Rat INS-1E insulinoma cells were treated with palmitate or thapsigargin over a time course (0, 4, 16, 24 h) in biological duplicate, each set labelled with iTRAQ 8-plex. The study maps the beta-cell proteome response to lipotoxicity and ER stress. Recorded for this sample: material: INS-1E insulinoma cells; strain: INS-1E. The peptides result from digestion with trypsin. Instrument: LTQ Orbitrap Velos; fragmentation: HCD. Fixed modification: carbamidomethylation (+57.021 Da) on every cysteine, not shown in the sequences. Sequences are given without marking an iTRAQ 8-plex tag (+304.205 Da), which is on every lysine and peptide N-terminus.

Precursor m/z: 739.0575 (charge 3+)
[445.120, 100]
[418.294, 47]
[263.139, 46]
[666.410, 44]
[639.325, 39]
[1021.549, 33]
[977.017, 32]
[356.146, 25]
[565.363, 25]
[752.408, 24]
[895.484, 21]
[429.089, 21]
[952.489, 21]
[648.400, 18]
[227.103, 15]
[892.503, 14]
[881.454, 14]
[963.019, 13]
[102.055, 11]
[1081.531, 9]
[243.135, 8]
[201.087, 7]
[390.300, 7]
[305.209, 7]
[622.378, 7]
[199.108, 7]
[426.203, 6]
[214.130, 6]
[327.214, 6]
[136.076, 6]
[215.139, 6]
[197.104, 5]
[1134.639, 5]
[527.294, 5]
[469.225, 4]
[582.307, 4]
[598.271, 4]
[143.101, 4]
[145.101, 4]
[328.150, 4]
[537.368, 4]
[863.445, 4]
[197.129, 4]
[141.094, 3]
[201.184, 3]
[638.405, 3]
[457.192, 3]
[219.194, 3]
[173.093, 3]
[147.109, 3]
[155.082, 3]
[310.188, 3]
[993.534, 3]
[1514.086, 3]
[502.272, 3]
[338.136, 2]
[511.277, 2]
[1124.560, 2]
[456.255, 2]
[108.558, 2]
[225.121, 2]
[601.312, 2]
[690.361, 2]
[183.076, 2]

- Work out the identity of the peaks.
  y2 +PF at 263.139, y3 +Y at 426.203, y4 +R at 582.307, y5 +G at 639.325, y6 +I at 752.408, y7 +E at 881.454, y8 +A at 952.489, y9 +E at 1081.531, b1 +I at 418.294, b2 +F at 565.363, b3 +T at 666.410, b5 +PE at 892.503, b6 +E at 1021.549, b7 +L at 1134.639, b13++ at 895.484, b14++ +Y at 977.017, y7-H2O at 863.445, b3-H2O at 648.400, a1 at 390.300, a2 at 537.368, internal EA-CO at 173.093, internal EA-H2O at 183.076, internal TP at 199.108, internal EA at 201.087, internal GR at 214.130, internal EL-CO at 215.139, internal EL-H2O at 225.121, internal PE at 227.103, internal EL at 243.135, internal IGR at 327.214, internal TPE at 328.150, internal PEE-H2O at 338.136, internal PEE at 356.146, internal EIGR at 456.255, internal TPEE at 457.192, internal PEEL at 469.225, internal PEELE at 598.271, immonium E at 102.055, immonium Y at 136.076, intact tag at 305.209

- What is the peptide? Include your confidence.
  IFTPEELEAEIGRYPF, 99%

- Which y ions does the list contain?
  y2, y3, y4, y5, y6, y7, y8 and y9.